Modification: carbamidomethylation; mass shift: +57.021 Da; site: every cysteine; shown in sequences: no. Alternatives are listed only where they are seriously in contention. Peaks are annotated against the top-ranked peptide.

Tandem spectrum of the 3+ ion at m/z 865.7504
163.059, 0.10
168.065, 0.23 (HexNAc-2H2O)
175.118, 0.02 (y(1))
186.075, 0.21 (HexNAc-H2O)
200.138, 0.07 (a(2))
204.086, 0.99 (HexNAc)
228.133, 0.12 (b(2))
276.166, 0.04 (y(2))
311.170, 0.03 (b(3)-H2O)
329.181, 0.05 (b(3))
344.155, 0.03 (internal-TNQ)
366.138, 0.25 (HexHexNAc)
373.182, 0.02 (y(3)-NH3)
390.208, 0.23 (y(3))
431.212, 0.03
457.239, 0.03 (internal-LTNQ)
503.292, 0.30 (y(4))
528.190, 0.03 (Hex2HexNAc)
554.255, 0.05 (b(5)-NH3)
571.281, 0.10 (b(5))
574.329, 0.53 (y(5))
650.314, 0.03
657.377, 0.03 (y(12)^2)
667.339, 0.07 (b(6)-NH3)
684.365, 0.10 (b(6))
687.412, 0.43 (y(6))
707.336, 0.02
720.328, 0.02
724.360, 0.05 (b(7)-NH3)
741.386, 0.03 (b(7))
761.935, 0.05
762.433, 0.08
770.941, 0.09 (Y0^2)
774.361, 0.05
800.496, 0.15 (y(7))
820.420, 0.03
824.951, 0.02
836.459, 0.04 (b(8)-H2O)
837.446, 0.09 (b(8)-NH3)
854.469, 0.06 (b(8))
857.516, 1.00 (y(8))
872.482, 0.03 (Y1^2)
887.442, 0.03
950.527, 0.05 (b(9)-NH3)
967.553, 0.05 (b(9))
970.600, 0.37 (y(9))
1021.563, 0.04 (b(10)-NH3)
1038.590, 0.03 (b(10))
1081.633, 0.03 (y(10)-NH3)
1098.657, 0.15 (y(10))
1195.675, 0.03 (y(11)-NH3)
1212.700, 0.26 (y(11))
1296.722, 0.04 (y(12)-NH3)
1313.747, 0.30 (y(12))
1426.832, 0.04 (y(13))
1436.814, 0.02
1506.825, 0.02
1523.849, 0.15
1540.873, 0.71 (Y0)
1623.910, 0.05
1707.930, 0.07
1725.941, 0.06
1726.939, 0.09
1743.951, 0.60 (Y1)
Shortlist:
1. N(HexNAc2Hex4)LTNQLGLLAINTR, probability 90%
Monoisotopic mass: 2594.2433 Da
Precursor mass error: -5.4 ppm
Bond coverage: 13 of 13
Protein match: Myeloperoxidase (Mpo, P11247)
Protein's organism: Mus musculus

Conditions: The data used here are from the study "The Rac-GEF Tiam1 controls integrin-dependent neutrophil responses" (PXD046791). Source organism: Mus musculus. The digesting enzyme was trypsin. Acquisition details: instrument Orbitrap Fusion Lumos, fragmentation HCD.